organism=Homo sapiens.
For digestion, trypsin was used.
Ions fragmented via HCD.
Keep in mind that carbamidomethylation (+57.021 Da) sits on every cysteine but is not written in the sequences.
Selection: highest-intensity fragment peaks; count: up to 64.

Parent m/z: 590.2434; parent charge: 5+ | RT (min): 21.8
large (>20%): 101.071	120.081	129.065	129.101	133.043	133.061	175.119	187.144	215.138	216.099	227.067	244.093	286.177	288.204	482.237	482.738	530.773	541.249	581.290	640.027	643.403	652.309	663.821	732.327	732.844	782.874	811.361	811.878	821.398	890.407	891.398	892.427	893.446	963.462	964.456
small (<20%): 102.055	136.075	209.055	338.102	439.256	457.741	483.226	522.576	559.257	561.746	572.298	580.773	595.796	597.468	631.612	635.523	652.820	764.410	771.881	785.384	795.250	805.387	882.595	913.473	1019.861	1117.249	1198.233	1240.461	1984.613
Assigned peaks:
175.119  y1
288.204  y2
785.384  y6
913.473  y7
530.773  y8^2
652.309  y10^2
732.327  y11^2
811.361  y13^2
541.249  y13^3
244.093  b2
227.067  b2-17
216.099  a2
101.071  imm Q
102.055  imm E
120.081  imm F
133.043  imm C(cam)
Best match: DQECDKFNQCGTCNEFKECHAIR picked at isotope +1
Estimated confidence: very weak
Could also be: DQECDKFN[+0.9840]QCGTCNEFKECHAIR, very weak; DQECDKFNQ[+0.9840]CGTCNEFKECHAIR, very weak
From protein: Cathepsin Z (CTSZ, Q9UBR2)
Measured neutral mass: 2946.181 Da (M+1 peak)